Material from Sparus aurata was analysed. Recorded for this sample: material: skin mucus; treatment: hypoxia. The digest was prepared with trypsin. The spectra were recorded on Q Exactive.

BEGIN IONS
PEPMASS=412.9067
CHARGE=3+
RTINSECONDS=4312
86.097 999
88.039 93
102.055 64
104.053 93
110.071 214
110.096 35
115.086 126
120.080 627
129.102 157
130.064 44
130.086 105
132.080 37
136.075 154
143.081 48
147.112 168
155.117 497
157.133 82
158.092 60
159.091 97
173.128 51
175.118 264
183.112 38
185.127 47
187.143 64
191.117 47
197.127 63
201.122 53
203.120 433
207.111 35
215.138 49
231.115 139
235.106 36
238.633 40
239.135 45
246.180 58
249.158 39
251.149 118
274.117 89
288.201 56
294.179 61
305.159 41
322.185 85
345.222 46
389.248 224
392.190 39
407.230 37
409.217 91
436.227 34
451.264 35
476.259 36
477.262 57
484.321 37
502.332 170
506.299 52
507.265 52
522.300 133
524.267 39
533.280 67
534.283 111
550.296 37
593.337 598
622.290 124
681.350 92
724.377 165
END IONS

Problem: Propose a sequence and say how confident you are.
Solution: LHANADILTIR
ID confidence: 99%

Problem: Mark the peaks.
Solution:
  86.097 immonium L/I
  88.039 immonium D
  110.071 immonium H
  158.092 y1-17
  175.118 y1
  251.149 b2
  288.201 y2
  322.185 b3
  389.248 y3
  407.230 prec-17^3
  436.227 b4
  484.321 y4-18
  502.332 y4
  507.265 b5
  622.290 b6

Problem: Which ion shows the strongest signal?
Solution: mz=86.097; ion=immonium L/I; description=the immonium ion of leucine or isoleucine